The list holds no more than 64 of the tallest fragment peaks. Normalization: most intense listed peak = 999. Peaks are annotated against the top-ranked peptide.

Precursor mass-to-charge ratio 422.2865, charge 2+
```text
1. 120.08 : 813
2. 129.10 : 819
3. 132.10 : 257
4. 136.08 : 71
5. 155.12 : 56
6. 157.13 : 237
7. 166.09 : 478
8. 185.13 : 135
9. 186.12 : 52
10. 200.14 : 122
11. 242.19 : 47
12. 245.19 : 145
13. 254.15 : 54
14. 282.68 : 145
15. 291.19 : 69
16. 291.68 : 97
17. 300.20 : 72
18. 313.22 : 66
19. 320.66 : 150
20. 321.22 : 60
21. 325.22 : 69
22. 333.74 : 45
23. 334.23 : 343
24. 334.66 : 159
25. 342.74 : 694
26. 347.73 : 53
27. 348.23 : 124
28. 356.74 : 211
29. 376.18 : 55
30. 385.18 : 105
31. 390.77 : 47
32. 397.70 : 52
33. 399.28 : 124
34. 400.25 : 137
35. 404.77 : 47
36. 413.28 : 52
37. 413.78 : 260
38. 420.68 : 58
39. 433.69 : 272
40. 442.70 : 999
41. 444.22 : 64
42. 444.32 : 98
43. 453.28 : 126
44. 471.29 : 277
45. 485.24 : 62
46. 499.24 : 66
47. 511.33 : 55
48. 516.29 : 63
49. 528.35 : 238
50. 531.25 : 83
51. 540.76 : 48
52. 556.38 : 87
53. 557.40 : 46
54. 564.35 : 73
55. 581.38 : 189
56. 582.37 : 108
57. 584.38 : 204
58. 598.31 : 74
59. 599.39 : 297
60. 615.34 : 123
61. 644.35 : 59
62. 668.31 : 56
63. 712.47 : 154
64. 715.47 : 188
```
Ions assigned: y1 132.10; y2 245.19; y4 444.32; y5 557.40; y7 715.47; b2 186.12; b4 400.25; b5 528.35; b6 599.39; b6++ 300.20; b7 712.47; b7++ 356.74; b5-NH3 511.33; b6-H2O 581.38; b6-H2O++ 291.19; b6-NH3++ 291.68; b7-H2O++ 347.73; b7-NH3++ 348.23; precursor-H2O++ 413.28; precursor-NH3++ 413.78; int(IKA) 313.22
Best hit: KGTIKAIL [very high, 99%]
Error: -0.6 ppm
Backbone bonds with an ion: 7 of 7
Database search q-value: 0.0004
Protein's organism: Homo sapiens
Precursor neutral mass: 842.558 Da
Residues whose order the peaks leave open: none

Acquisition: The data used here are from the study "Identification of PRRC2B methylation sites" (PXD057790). organism=Homo sapiens. Recorded for this sample: strain: HEK 293T; extract: chymotrypsin digest. Cleavage enzyme: chymotrypsin. Instrument: Q Exactive (fragmentation by HCD).